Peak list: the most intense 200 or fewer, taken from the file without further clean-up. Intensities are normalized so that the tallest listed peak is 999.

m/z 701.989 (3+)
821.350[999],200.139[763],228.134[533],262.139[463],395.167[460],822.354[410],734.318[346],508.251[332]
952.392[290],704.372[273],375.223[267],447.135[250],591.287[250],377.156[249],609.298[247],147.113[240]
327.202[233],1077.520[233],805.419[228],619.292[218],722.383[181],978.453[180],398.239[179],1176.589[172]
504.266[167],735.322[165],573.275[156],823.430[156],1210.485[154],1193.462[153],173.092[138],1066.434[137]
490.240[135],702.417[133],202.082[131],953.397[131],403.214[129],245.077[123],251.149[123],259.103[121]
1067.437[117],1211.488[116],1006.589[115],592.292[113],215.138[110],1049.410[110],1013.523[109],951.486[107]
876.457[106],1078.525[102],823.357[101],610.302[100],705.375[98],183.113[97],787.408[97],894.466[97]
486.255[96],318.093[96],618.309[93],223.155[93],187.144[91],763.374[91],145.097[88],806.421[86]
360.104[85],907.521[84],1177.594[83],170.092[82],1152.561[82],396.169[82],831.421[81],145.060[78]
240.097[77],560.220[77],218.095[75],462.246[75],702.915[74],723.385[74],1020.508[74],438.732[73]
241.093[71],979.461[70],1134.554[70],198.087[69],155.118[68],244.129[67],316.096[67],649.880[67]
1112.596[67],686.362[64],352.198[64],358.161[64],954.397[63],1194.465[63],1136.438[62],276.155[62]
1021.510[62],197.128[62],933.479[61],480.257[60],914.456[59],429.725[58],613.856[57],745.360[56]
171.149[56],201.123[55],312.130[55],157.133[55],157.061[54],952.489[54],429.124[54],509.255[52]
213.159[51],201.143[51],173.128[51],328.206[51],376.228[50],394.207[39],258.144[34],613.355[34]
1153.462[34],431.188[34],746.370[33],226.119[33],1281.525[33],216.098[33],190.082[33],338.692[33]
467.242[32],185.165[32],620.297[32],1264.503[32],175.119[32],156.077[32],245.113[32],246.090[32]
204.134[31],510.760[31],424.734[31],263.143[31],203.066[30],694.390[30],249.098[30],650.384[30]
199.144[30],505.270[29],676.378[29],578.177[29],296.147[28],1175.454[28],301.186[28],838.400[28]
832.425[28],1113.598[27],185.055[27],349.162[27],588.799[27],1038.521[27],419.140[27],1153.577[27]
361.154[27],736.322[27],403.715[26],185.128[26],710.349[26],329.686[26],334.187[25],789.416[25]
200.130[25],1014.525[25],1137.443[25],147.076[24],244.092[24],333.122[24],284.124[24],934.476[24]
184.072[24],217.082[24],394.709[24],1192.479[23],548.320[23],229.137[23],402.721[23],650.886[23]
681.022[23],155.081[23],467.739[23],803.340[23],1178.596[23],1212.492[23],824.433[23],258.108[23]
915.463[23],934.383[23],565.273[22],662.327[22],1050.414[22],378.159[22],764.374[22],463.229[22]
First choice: EQHITITAGSNMSDDEIDK
How sure: 99%
PTMs: none; Calculated monoisotopic mass: 2102.9426 Da; Backbone bonds with an ion: 17 of 18; Source protein: Chaperone protein DnaK (dnaK, C7GAI2); Neutral mass: 2102.945 Da; Order not shown by the fragments: E1-Q2
Peak identities: 145.060 int. GS, 145.097 int. TA-CO, 147.113 y1, 155.081 int. TA-H2O, 173.092 int. TA, 184.072 int. SN-H2O, 185.055 int. SD-H2O, 187.144 int. IT-CO, 197.128 int. IT-H2O, 198.087 b3++, 202.082 int. SN, 203.066 int. SD, 215.138 int. IT, 216.098 int. AGS, 217.082 int. DE-CO, 218.095 int. NM-CO, 223.155 int. HI-CO, 240.097 b2-H2O, 241.093 int. GSN-H2O, 244.129 y2-H2O, 245.077 int. DE, 245.113 y2-NH3, 246.090 int. NM, 251.149 int. HI, 258.108 b2, 259.103 int. GSN, 262.139 y2, 263.143 y2 iso1, 296.147 b5-H2O++, 318.093 int. SDD, 333.122 int. SNM, 334.187 int. HIT-H2O, 352.198 int. HIT, 358.161 int. DEI, 360.104 int. DDE, 375.223 y3, 376.228 y3 iso1, 377.156 b3-H2O, 378.159 b3-H2O iso1, 395.167 b3, 396.169 b3 iso1, 403.214 b7-H2O++, 403.715 b7-H2O++ iso1, 438.732 b8-H2O++, 447.135 int. SDDE, 467.242 b9-H2O++, 467.739 b9-H2O++ iso1, 480.257 a4, 486.255 y4-H2O, 490.240 b4-H2O, 504.266 y4, 505.270 y4 iso1, 508.251 b4, 509.255 b4 iso1, 510.760 b10-H2O++, 591.287 b5-H2O, 592.292 b5-H2O iso1, 609.298 b5, 610.302 b5 iso1, 619.292 y5, 620.297 y5 iso1, 694.390 a6, 704.372 b6-H2O, 705.375 b6-H2O iso1, 722.383 b6, 723.385 b6 iso1, 734.318 y6, 735.322 y6 iso1, 736.322 y6 iso2, 803.340 y7-H2O, 805.419 b7-H2O, 806.421 b7-H2O iso1, 821.350 y7, 822.354 y7 iso1, 823.357 y7 iso2, 823.430 b7, 824.433 b7 iso1, 876.457 b8-H2O, 894.466 b8, 933.479 b9-H2O, 934.383 y8-H2O, 934.476 b9-H2O iso1, 951.486 b9, 952.392 y8, 952.489 b9 iso1, 953.397 y8 iso1, 954.397 y8 iso2, 1020.508 b10-H2O, 1021.510 b10-H2O iso1, 1038.521 b10, 1049.410 y9-NH3, 1050.414 y9-NH3 iso1, 1066.434 y9, 1067.437 y9 iso1, 1134.554 b11-H2O, 1136.438 y10-NH3, 1137.443 y10-NH3 iso1, 1152.561 b11, 1153.462 y10, 1192.479 y11-H2O, 1193.462 y11-NH3, 1194.465 y11-NH3 iso1, 1210.485 y11, 1211.488 y11 iso1, 1212.492 y11 iso2, 1264.503 y12-NH3, 1281.525 y12
Likely co-fragmented peptide: NIVVM[Oxidation]NVNEVEK (2+), giving 228.134 b2, 276.155 y2, 327.202 b3, 618.309 y5, 831.421 y7, 978.453 y8, 1077.520 y9, 1176.589 y10

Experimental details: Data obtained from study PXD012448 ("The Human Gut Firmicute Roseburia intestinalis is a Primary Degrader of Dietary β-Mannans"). The biological material was derived from Roseburia intestinalis L1-82. Protease: trypsin. Tandem mass spectra were obtained on Q Exactive by means of HCD fragmentation.